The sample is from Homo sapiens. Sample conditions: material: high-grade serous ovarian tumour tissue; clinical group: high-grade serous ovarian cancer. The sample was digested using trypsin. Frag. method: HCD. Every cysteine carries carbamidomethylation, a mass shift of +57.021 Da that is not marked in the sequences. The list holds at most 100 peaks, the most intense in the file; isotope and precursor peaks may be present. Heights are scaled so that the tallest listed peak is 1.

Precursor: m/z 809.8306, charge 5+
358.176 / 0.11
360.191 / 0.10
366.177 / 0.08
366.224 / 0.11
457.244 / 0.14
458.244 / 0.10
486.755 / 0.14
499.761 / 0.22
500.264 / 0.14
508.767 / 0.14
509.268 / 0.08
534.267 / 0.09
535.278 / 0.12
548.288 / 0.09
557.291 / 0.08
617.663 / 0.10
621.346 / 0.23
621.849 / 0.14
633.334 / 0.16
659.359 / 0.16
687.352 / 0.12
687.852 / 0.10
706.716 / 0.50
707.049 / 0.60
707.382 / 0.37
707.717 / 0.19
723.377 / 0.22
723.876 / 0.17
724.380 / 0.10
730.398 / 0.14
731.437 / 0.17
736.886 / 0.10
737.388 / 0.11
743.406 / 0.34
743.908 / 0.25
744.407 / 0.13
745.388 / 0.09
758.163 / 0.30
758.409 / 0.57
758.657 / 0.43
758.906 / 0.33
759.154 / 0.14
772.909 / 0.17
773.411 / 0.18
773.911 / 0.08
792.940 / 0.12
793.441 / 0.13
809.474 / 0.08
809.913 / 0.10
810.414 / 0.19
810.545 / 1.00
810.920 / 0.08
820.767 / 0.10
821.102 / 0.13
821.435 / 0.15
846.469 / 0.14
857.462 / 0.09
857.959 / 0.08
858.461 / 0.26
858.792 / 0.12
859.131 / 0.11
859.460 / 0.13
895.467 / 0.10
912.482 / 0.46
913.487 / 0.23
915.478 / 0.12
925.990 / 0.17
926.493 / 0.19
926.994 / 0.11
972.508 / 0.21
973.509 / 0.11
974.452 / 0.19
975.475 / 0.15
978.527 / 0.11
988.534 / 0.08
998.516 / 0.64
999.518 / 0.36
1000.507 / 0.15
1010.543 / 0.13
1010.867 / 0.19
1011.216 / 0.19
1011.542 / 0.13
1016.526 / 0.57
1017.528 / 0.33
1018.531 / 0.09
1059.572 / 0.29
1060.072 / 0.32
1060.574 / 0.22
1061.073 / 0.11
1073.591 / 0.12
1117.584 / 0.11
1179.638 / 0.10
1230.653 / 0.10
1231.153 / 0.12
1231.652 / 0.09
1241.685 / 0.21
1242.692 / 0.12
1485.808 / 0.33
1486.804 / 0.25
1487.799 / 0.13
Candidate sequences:
1. LTGHLHAQGTPPYVINLDPAVHEVPFPANIDIRDTVK, probability 0.99
Theoretical neutral mass: 4044.1221 Da
Mass error: -1.4 ppm
Backbone bonds with an ion: 18 of 36
Taxon: Homo sapiens
Order not shown by the fragments: L1-H6, P12-Y13, N16-D18, P19-V21, P25-F26, P27-A28, N29-I30, I32-K37
Fragment annotation:
* 358.176 = int. PPY
* 360.191 = int. PYV
* 366.177 = int. VHE
* 366.224 = y6++
* 457.244 = int. PPYV
* 499.761 = b10-H2O++
* 500.264 = b10-H2O++ iso1
* 508.767 = b10++
* 509.268 = b10++ iso1
* 534.267 = int. PAVHE
* 548.288 = b11-H2O++
* 557.291 = b11++
* 617.663 = y16+++
* 621.346 = y11++
* 621.849 = y11++ iso1
* 633.334 = int. PAVHEV
* 659.359 = b6
* 687.352 = b13++
* 687.852 = b13++ iso1
* 706.716 = y19+++
* 707.049 = y19+++ iso1
* 707.382 = y19+++ iso2
* 707.717 = y19+++ iso3
* 730.398 = b7
* 731.437 = y6
* 736.886 = b14++
* 737.388 = b14++ iso1
* 743.406 = y13++
* 743.908 = y13++ iso1
* 744.407 = y13++ iso2
* 792.940 = y14++
* 793.441 = b15++
* 820.767 = y22+++
* 821.102 = y22+++ iso1
* 821.435 = y22+++ iso2
* 846.469 = y7
* 857.462 = y15++
* 857.959 = y15++ iso1
* 858.461 = b8
* 859.460 = b8 iso1
* 915.478 = b9
* 925.990 = y16++
* 926.493 = y16++ iso1
* 926.994 = y16++ iso2
* 988.534 = a10
* 998.516 = b10-H2O
* 999.518 = b10-H2O iso1
* 1010.543 = y27+++
* 1016.526 = b10
* 1017.528 = b10 iso1
* 1018.531 = b10 iso2
* 1059.572 = y19++
* 1060.072 = y19++ iso1
* 1060.574 = y19++ iso2
* 1061.073 = y19++ iso3
* 1073.591 = y9
* 1230.653 = y22++
* 1231.153 = y22++ iso1
* 1231.652 = y22++ iso2
* 1241.685 = y11
* 1242.692 = y11 iso1
* 1485.808 = y13
* 1486.804 = y13 iso1
* 1487.799 = y13 iso2